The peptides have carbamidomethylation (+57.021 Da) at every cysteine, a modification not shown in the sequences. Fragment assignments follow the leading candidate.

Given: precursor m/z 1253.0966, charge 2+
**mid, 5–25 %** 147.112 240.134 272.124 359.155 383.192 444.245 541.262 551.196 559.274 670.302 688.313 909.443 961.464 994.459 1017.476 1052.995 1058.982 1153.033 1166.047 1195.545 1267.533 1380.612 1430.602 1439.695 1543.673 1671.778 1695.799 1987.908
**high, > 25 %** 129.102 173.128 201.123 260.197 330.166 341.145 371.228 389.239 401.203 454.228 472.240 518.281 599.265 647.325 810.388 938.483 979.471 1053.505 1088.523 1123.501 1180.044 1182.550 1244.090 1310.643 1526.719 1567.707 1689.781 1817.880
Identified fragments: y1+ +K at 147.11; y2+ +I at 260.20; y3+ +E at 389.24; y4+ +E at 518.28; y5+ +E at 647.33; y6+ +Y at 810.39; y7+ +K at 938.48; y8+ +D at 1053.51; y9+ +E at 1182.55; y10+ +K at 1310.64; y11+ +E at 1439.70; y12+ +S at 1526.72; y13+ +Y at 1689.78; y14+ +K at 1817.88; y14++ at 909.44; y16++ +SE at 1017.48; y17++ +A at 1053.00; y18++ +A at 1088.52; y19++ +E at 1153.03; b2+ +SL at 201.12; b3+ +E at 330.17; b4+ +A at 401.20; b5+ +A at 472.24; b6+ +S at 559.27; b7+ +E at 688.31; b9+ +KY at 979.47; b11+ +SE at 1195.55; b14+ +KED at 1567.71; b15+ +K at 1695.80; b17+ +YE at 1987.91; b17++ at 994.46; b18++ +E at 1058.98; b19++ +E at 1123.50; b20++ +I at 1180.04; y1-H2O+ at 129.10; y3-H2O+ at 371.23; y13-H2O+ at 1671.78; b4-H2O+ at 383.19; b5-H2O+ at 454.23; b6-H2O+ at 541.26; b7-H2O+ at 670.30; b9-H2O+ at 961.46; a2+ at 173.13; a5+ at 444.25; parent-H2O++ at 1244.09; EAA internal at 272.12; EAAS internal at 359.16; YEEE internal at 551.20
Rank 1: SLEAASEKYSEKEDKYEEEIK
Confidence in the match: 0.99
Not ruled out: none close
Molecular formula: C108H169N25O43 | Monoisotopic mass: 2504.1806 Da | Precursor error: -0.8 ppm | Intensity explained: 91% | Taxon: Homo sapiens | Neutral mass: 2504.179 Da | Order taken from the database: S1-L2

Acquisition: The analysed material came from Homo sapiens. Recorded for this sample: clinical group: histologically normal; time: fetal; material: testis; extract: basic reversed-phase peptide fractionation; method: basic reversed-phase fractionation, LTQ Orbitrap Elite; fraction: 03. Cleaved with trypsin. Fragmentation by HCD.